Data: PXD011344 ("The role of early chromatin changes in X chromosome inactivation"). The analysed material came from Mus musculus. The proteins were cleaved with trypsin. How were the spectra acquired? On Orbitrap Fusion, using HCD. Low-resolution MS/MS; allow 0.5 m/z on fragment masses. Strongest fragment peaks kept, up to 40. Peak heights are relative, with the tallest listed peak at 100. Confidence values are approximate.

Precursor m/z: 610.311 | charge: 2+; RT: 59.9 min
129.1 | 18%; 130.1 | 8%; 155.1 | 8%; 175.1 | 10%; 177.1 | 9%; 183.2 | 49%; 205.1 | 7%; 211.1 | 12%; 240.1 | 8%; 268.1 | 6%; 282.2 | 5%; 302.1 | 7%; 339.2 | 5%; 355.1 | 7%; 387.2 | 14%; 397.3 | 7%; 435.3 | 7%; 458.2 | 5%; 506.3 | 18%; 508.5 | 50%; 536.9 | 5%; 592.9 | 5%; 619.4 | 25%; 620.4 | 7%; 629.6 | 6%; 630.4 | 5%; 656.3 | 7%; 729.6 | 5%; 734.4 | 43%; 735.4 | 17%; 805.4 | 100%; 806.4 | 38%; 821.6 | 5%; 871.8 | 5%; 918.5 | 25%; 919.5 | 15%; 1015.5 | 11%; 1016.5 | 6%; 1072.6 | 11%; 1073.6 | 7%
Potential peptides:
#1 FGPIADIAMER, almost certain, 99%
Modified residues: none | Calculated monoisotopic mass: 1218.6067 Da | Matched intensity: 73% | Protein match: Tight junction protein 2 (Tjp2, Q9Z0U1) | Precursor neutral mass: 1218.607 Da | Peptide ends: one end was not made by the enzyme | Residues whose order the peaks leave open: M9-E10
Explained peaks: y1 (175.1), a2 (177.1), b2 (205.1), b3 (302.1), a4 (387.2), b4-H2O (397.3), y3 (435.3), a5 (458.2), y4 (506.3), y9++ (508.5), y10++ (536.9), y5 (619.4), y5 13C (620.4), y6 (734.4), y6 13C (735.4), y7 (805.4), y7 13C (806.4), y8 (918.5), y8 13C (919.5), y9 (1015.5), y9 13C (1016.5), y10 (1072.6), y10 13C (1073.6)